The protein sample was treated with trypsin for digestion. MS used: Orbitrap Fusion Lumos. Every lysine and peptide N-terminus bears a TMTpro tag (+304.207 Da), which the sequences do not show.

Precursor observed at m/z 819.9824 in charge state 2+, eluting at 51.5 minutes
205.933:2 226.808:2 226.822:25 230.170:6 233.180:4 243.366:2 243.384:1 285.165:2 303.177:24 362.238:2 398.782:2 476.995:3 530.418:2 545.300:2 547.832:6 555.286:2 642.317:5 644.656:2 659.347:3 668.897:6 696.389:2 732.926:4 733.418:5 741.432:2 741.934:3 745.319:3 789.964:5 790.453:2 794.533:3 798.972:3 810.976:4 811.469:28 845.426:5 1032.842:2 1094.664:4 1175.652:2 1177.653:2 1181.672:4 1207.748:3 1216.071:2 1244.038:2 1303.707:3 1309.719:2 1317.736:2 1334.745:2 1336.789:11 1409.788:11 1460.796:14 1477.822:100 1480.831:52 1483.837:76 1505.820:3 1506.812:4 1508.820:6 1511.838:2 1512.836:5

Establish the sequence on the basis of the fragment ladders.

The precursor ion at m/z 819.9824 carries charge 2+, so its neutral mass is 1637.950 Da.

y series, C-terminal end first, starting from the mass of water plus a proton (19.018):
y2 303.177: +284.159 = tentatively Q + R, order unknown
y4 545.300: +242.123 = tentatively E + L/I, order unknown
y5 659.347: +114.047 = N
y6 845.426: +186.079 = W
Between the last y ion and the whole peptide (MH+): 793.53 = tentatively G + K(+304.21), after taking off the terminal +304.21, order unknown

b-ion ladder, read starting at the N-terminus, from a single proton (1.007):
b1 362.238: +361.231 = G with the terminal +304.21
b2 794.533: +432.295 = K(+304.21)
b4 1094.664: +300.131 = tentatively H + Y, or N + W, order unknown
b5 1207.748: +113.084 = L/I
b6 1336.789: +129.041 = E
How far from the last b ion to MH+ minus water? 284.16 = tentatively Q + R, order unknown

Result: GKWNLE[284.159 Da], incomplete where a mass is shown. L stands for leucine or isoleucine, which have the same mass.

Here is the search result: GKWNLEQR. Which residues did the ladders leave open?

284.159 = QR (calculated 284.160)
The whole peptide comes to 1637.950 Da, against 1637.950 measured.

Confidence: 99%
Fragment ions: y(2) = 303.177, y(4) = 545.300, y(5) = 659.347, y(6) = 845.426, b(1) = 362.238, b(2) = 794.533, b(4) = 1094.664, b(4)²⁺ = 547.832, b(5) = 1207.748, b(6) = 1336.789, b(6)²⁺ = 668.897, b(7)²⁺ = 732.926, y(2)-H2O = 285.165, y(5)-NH3 = 642.317, precursor-H2O²⁺ = 810.976, precursor-NH3²⁺ = 811.469